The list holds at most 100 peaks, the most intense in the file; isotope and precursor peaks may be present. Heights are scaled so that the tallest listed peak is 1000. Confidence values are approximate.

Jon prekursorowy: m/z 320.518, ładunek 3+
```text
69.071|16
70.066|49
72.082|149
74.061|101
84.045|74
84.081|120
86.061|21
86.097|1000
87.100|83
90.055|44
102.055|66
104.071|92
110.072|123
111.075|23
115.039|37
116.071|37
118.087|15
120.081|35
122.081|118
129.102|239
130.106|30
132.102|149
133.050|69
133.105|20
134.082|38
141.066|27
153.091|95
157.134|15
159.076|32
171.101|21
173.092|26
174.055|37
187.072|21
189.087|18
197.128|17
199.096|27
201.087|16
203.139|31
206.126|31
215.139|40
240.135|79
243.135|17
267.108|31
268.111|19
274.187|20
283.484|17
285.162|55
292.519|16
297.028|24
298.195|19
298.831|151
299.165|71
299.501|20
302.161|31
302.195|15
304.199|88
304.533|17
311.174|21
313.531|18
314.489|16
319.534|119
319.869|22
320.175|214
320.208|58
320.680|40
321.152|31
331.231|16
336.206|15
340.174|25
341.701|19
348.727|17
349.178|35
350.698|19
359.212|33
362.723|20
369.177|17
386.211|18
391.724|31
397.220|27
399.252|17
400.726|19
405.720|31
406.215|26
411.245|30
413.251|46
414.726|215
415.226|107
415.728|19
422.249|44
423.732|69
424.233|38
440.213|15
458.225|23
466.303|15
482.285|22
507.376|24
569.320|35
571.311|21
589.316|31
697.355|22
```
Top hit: LEKEEKAL
ID confidence: 99%
Could also be: none
PTMs: none
Formula: C42H74N10O15
Calculated mass: 958.5335 Da
Cleavages seen: 6 of 7
Protein: Cell cycle progression protein 1 (CCPG1, Q9ULG6)
Residues: 314-321
Taxon: Homo sapiens
Order taken from the database: none
Annotated peaks:
y1	132.102
y2	203.139
y3	331.231
y5	589.316
y6 2+	359.212
y7 2+	423.732
b2	243.135
b7 2+	414.726
y5-H2O	571.311
y6-NH3 2+	350.698
b7-H2O 2+	405.720
b7-NH3 2+	406.215
a2	215.139
internal EEKA	458.225
immonium E-H2O	84.045
immonium K-NH3	84.081
immonium L/I	86.097
immonium E	102.055
immonium L/I M+1	87.100
y1 M+1	133.105
b7 2+ M+1	415.226
b7 2+ M+2	415.728
y7 2+ M+1	424.233

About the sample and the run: Sample organism: Homo sapiens. Sample details: strain: HMy2.C1R transfected with HLA-B*40:02; material: B lymphoblastoid cells; extract: HLA class I-bound peptides (W6/32 immunoaffinity, acid elution). Data were acquired on peptides that had not been treated with a protease. Which instrument and fragmentation? Q Exactive and HCD.